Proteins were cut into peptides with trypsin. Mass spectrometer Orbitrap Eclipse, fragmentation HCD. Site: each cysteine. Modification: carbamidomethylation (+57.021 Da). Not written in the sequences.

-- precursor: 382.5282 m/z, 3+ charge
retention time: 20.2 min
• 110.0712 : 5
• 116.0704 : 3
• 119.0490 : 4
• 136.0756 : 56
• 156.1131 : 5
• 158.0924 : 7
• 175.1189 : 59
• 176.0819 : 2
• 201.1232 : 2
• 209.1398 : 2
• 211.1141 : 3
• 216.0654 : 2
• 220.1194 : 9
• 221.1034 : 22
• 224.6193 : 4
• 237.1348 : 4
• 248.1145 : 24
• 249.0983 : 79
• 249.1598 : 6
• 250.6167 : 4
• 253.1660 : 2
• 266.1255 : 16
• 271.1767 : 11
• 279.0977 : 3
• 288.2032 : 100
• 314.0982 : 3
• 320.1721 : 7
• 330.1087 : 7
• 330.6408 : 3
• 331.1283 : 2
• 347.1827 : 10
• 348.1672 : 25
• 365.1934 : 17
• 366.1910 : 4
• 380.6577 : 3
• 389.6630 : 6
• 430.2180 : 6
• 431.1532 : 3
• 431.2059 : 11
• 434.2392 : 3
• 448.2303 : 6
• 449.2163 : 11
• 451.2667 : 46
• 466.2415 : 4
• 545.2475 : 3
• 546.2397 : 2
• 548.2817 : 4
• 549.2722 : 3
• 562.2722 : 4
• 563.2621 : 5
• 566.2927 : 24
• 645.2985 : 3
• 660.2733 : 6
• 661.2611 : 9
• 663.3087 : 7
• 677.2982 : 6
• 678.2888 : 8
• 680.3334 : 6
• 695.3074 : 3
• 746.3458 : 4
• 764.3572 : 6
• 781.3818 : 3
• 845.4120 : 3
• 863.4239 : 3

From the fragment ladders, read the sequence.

Precursor m/z 382.5282 at 3+ works out to 1144.563 Da neutral mass.

Reading the y ions from the C-terminus, with water plus a proton (19.018) as the start:
y1 175.1189: +156.1011 = R
y2 288.2032: +113.0843 = L/I
y3 451.2667: +163.0635 = Y
y4 566.2927: +115.0260 = D
y5 680.3334: +114.0407 = N
y6 781.3818: +101.0484 = T
From the final y ion to the whole peptide (MH+): 364.19 = a gap (residues unknown)

b series from the N-terminal end, starting value H+ (1.007):
b2 266.1255: +265.1182 = a gap (could be H + Q, in either order)
b3 365.1934: +99.0679 = V
b4 466.2415: +101.0481 = T
b6 695.3074: +229.0659 = a gap (could be D + N, in either order)
What is left from the last b ion to MH+ less water: 432.25 = a gap (residues unknown)

That gives <gap 265.1182>VTNDYLR; these steps do not settle the rest. Each L may be isoleucine.

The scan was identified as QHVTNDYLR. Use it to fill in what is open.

265.1182 Da is QH, whose residues add up to 265.117.
Total: 1144.563 Da calculated, 1144.563 Da from the precursor.

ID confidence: confident
Ion assignments: y(2) = 288.2032, b(2)-NH3 = 249.0983, y(1) = 175.1189, Imm-Y = 136.0756, y(3) = 451.2667, b(3)-NH3 = 348.1672, y(4) = 566.2927, b(2)-H2O = 248.1145, b(3) = 365.1934, b(2) = 266.1255, y(2)-NH3 = 271.1767, b(4)-NH3 = 449.2163, b(3)-H2O = 347.1827, b(6)-NH3 = 678.2888, y(5)-NH3 = 663.3087, y(1)-NH3 = 158.0924, y(5) = 680.3334, b(4)-H2O = 448.2303, b(6)-H2O = 677.2982, y(6)-NH3 = 764.3572, Imm-H = 110.0712, b(5)-NH3 = 563.2621, b(5)-H2O = 562.2722, y(4)-H2O = 548.2817, int HV = 237.1348, b(4)-H2O^2+ = 224.6193, b(4) = 466.2415, y(7)-NH3 = 863.4239, y(3)-NH3 = 434.2392, y(6) = 781.3818, int DY = 279.0977, b(6) = 695.3074, y(4)-NH3 = 549.2722, int VT = 201.1232, int HV-CO = 209.1398